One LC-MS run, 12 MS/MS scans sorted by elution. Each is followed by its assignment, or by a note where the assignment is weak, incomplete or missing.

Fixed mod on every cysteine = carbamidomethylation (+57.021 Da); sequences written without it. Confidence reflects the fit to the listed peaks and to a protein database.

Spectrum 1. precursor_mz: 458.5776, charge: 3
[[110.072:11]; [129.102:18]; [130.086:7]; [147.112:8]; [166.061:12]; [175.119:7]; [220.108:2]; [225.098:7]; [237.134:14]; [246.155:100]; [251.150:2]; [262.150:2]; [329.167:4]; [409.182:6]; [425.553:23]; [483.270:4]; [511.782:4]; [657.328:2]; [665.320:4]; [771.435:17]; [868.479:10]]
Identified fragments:
147.112: y1
771.435: y6
868.479: y7
483.270: y8^2+
511.782: y9^2+
425.553: y11^3+
237.134: b2
409.182: b4
129.102: y1-H2O
130.086: y1-NH3
110.072: imm(H)
Call: VHDGPPPERLEK - 99%
Calculated monoisotopic mass: 1372.7099 Da
Neutral mass: 1372.711 Da

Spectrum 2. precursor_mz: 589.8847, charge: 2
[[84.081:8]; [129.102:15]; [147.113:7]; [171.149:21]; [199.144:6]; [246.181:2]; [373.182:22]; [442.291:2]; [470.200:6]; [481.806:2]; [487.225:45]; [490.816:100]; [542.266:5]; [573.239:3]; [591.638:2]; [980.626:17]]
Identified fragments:
147.113: y1
442.291: y7^2+
980.626: y8
490.816: y8^2+
199.144: b2
129.102: y1-H2O
481.806: y8-H2O^2+
171.149: a2
84.081: imm(K-NH3)
Call: VVPPKREILK - 90%
Calculated monoisotopic mass: 1177.7547 Da
Neutral mass: 1177.755 Da

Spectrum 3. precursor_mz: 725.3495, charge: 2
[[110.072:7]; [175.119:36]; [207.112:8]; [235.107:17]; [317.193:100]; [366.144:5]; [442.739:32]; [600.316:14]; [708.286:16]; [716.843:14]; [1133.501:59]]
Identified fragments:
175.119: y1
317.193: y3
600.316: y6
442.739: y8^2+
235.107: b2
366.144: b3
1133.501: b10
207.112: a2
716.843: prec-NH3^2+
Call: AYMAEQRPADAAR - 99%
Calculated monoisotopic mass: 1448.6830 Da
Neutral mass: 1448.684 Da

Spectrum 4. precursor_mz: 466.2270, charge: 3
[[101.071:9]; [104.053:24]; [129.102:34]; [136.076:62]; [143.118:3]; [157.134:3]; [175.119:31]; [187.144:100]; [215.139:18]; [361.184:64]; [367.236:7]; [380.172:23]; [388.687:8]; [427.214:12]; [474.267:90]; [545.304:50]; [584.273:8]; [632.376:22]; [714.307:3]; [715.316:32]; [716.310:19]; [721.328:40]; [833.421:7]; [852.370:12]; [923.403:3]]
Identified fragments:
175.119: y1
361.184: y3
474.267: y4
545.304: y5
721.328: b6
852.370: b7
923.403: b8
104.053: imm(M)
136.076: imm(Y)
Call: GTREYNMALGER - 90%
Calculated monoisotopic mass: 1395.6565 Da
Neutral mass: 1395.659 Da

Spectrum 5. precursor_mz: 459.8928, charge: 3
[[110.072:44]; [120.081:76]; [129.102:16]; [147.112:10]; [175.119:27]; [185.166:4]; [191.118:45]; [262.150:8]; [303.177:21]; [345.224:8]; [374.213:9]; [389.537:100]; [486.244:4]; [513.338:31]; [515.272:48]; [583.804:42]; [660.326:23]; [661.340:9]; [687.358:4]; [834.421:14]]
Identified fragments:
175.119: y1
303.177: y3
374.213: y4
687.358: y7
834.421: y8
486.244: y9^2+
191.118: a2
110.072: imm(H)
120.081: imm(F)
Call: AFSTHFANQAAGR - 99%
Calculated monoisotopic mass: 1376.6585 Da
Neutral mass: 1376.657 Da

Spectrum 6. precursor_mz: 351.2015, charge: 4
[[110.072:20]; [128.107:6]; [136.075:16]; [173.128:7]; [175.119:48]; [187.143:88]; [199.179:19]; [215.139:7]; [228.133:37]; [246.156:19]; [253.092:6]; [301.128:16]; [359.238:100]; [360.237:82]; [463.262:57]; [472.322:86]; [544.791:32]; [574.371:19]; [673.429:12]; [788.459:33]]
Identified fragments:
175.119: y1
360.237: y3
574.371: y5
673.429: y6
788.459: y7
463.262: y8^2+
544.791: y9^2+
173.128: a2
187.143: internal TL-CO
215.139: internal TL
253.092: internal HD
301.128: internal YH
110.072: imm(H)
136.075: imm(Y)
Call: VTLYHDVTIGKR - 99%
Calculated monoisotopic mass: 1400.7776 Da
Neutral mass: 1400.777 Da

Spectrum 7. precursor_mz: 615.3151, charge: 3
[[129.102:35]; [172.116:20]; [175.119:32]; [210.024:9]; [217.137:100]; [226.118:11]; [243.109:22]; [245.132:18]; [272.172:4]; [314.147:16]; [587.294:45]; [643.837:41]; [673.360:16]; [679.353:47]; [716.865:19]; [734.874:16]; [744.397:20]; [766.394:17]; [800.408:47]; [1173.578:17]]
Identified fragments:
175.119: y1
673.360: y6
744.397: y7
1173.578: y11
587.294: y11^2+
643.837: y12^2+
679.353: y13^2+
800.408: y15^2+
245.132: b2
734.874: y14-NH3^2+
217.137: a2
243.109: internal NQ
314.147: internal NQA
Call: MLNQALGEDKANGLVDR - 90%
Calculated monoisotopic mass: 1842.9258 Da
Neutral mass: 1842.923 Da

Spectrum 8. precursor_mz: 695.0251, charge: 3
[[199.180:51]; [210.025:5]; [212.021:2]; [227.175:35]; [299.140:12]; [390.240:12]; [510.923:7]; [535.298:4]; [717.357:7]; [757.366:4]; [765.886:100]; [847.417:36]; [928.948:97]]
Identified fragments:
847.417: y7
717.357: y12^2+
765.886: y13^2+
928.948: y15^2+
227.175: b2
390.240: b3
757.366: y13-NH3^2+
535.298: b4-H2O
199.180: a2
Call: LIYYPTVTREPFENQGR - 90%
Calculated monoisotopic mass: 2082.0534 Da
Neutral mass: 2082.053 Da

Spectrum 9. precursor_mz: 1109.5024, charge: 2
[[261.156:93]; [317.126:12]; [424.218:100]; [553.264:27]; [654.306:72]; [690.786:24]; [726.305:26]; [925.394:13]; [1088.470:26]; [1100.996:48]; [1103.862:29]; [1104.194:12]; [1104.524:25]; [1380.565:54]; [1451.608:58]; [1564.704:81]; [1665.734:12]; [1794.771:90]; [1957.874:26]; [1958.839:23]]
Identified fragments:
261.156: y2
424.218: y3
553.264: y4
654.306: y5
925.394: b7
1088.470: b8
1380.565: b10
690.786: b10^2+
1451.608: b11
726.305: b11^2+
1564.704: b12
1665.734: b13
1794.771: b14
1957.874: b15
1100.996: prec-NH3^2+
Call: AFEERYEYYEALTEYNK - 99%
Calculated monoisotopic mass: 2216.9902 Da
Neutral mass: 2216.990 Da

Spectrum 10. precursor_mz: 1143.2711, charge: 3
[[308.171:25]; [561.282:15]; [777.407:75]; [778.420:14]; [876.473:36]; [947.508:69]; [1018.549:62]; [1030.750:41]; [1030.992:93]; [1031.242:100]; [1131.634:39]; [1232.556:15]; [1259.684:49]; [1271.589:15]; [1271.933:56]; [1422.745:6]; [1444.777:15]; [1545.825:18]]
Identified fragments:
777.407: y8
876.473: y9
947.508: y10
1018.549: y11
1131.634: y12
1259.684: y14
1444.777: y16
1545.825: y17
Call: LVLTSANGQDIKLDNGSGVTGQGALAAVGLNSGTTK - 60%
Neutral mass: 3426.791 Da

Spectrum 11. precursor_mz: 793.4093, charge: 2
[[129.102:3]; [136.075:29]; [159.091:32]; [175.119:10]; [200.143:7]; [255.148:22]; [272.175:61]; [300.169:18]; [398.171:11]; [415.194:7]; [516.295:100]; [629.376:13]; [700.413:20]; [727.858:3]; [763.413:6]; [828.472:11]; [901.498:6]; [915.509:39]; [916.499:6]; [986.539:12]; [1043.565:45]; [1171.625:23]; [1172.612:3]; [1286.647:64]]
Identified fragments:
175.119: y1
516.295: y4
629.376: y5
700.413: y6
828.472: y7
915.509: y8
986.539: y9
1043.565: y10
1171.625: y11
1286.647: y12
300.169: b2
415.194: b3
272.175: a2
159.091: imm(W)
Call: WLDQGASQALPIMR - 99%
Calculated monoisotopic mass: 1584.8082 Da
Neutral mass: 1584.804 Da

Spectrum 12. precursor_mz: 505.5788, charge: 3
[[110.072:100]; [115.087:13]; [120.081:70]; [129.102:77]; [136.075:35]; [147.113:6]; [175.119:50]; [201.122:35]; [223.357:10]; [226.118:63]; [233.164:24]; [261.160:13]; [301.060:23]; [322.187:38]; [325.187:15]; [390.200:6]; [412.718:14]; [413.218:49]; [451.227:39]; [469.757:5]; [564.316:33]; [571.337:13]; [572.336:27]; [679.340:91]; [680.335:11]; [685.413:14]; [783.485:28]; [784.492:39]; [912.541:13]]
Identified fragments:
175.119: y1
322.187: y2
451.227: y3
226.118: y3^2+
564.316: y4
679.340: y5
261.160: b2
390.200: b3
233.164: a2
120.081: imm(F)
Call: LFEMESVDLEFR - 99%
Calculated monoisotopic mass: 1513.7123 Da
Neutral mass: 1513.715 Da

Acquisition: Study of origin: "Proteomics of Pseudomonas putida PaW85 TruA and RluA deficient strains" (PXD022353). The sample originates from Pseudomonas putida KT2440. Cells grown in M9 glucose + casamino acids to mid-log (OD580 ~1.0); whole-cell proteome trypsin digested; label-free LC-MS/MS on Agilent 1200 nanoLC with LTQ Orbitrap XL; MaxQuant/Perseus quantification. Conditions of this sample: strain: PaW85 (KT2440 isogenic); material: whole cells; genotype: truA deletion; medium: M9 glucose + casamino acids; time: mid-log phase. Digested with trypsin. Measured on LTQ Orbitrap XL.